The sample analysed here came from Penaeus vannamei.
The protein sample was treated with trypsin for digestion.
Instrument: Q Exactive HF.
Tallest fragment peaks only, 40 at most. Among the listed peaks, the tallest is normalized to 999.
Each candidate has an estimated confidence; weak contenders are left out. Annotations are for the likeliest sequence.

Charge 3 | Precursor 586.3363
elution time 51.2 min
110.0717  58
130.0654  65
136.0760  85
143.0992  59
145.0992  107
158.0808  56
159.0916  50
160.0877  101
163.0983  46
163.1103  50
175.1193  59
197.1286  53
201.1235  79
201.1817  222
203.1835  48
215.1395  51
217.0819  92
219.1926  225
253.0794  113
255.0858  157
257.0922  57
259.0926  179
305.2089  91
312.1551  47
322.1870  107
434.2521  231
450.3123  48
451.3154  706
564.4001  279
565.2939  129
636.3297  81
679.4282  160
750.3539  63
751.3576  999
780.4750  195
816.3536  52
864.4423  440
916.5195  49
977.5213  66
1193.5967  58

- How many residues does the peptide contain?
  10 amino acid residues.

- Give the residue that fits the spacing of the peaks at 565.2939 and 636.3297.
  The gap is 71.0358, which matches alanine (A), residue mass 71.0371.

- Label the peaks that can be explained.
  m/z 197.1286: internal-LT-H2O
m/z 215.1395: internal-LT
m/z 217.0819: internal-TD
m/z 305.2089: cleaved tag
m/z 434.2521: b1
m/z 451.3154: y1
m/z 564.4001: y2
m/z 565.2939: b2
m/z 636.3297: b3
m/z 679.4282: y3
m/z 751.3576: b4
m/z 780.4750: y4
m/z 864.4423: b5
m/z 977.5213: b6
m/z 1193.5967: b8

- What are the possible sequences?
  (itraq8)-EMADILTDIK(itraq8), probability 99%

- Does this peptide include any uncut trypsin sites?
  No missed cleavages.